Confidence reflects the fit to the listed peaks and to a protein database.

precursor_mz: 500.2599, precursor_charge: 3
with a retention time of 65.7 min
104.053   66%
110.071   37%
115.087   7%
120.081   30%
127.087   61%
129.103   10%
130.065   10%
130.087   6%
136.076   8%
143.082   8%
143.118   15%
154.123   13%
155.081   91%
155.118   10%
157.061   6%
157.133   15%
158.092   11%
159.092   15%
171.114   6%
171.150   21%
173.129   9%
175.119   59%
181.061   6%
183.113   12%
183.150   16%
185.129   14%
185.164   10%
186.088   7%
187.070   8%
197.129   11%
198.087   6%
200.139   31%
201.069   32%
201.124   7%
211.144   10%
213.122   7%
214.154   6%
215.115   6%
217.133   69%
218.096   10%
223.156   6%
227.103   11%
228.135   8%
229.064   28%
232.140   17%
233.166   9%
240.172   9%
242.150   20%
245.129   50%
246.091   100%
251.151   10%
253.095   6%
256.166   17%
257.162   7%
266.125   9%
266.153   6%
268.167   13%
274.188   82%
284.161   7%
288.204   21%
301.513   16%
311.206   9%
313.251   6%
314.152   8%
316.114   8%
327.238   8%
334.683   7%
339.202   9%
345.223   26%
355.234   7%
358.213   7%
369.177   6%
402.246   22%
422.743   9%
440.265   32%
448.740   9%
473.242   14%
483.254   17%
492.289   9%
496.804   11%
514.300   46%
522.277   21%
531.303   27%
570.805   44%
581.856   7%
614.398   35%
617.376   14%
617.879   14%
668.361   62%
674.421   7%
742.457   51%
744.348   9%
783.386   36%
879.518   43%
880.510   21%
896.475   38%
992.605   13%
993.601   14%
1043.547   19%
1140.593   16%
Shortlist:
1. MNIPFLDHWLGR, confident
PTMs: none; Molecular formula: C70H103N19O16S; Mass error: +1.9 ppm; Explained intensity: 36%; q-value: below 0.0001; Taxon: Streptomyces peucetius; Residues the ladder does not order: M1-N2
Peak identities: 104.053 -> immonium M, 110.071 -> immonium H, 120.081 -> immonium F, 158.092 -> y1-NH3, 159.092 -> immonium W, 175.119 -> y1, 215.115 -> y2-NH3, 218.096 -> a2, 229.064 -> b2-NH3, 232.140 -> y2, 246.091 -> b2, 266.153 -> y4^2, 334.683 -> y5^2, 345.223 -> y3, 358.213 -> int. IPF, 448.740 -> y7^2, 473.242 -> int. PFLD, 522.277 -> y8^2, 531.303 -> y4, 570.805 -> y9^2, 668.361 -> y5, 783.386 -> y6, 896.475 -> y7, 1043.547 -> y8, 1140.593 -> y9

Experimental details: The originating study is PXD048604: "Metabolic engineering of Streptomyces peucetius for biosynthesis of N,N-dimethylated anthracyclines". Sample from Streptomyces peucetius subsp. caesius. Digestion was done with trypsin. Recorded with HCD fragmentation (instrument: Q Exactive HF).